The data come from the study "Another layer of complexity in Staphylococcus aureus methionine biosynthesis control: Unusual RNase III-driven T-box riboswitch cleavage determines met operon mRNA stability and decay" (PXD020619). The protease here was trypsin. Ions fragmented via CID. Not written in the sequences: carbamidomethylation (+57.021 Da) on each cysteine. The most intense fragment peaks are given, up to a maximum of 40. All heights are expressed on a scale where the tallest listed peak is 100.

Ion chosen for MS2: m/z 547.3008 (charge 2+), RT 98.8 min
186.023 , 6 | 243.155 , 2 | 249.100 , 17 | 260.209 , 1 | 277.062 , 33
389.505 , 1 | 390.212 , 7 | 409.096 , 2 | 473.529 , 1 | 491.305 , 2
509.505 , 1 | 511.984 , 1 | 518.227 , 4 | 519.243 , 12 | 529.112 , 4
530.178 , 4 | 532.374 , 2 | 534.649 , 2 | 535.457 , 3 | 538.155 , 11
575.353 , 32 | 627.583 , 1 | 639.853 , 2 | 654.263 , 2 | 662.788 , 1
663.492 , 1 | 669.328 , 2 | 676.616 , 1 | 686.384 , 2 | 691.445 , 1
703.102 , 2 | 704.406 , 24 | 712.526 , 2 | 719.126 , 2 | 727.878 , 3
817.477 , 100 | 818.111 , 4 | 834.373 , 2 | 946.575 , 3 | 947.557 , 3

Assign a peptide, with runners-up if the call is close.
FELEPAFIK
Confidence in the match: confident

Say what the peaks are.
390.212: b3
519.243: b4
575.353: y5
669.328: b6-H2O
686.384: y6-H2O
704.406: y6
817.477: y7
834.373: b7

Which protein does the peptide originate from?
Uncharacterized protein (NWMN_0267, A0A0H3K6P7), residues 128 to 136.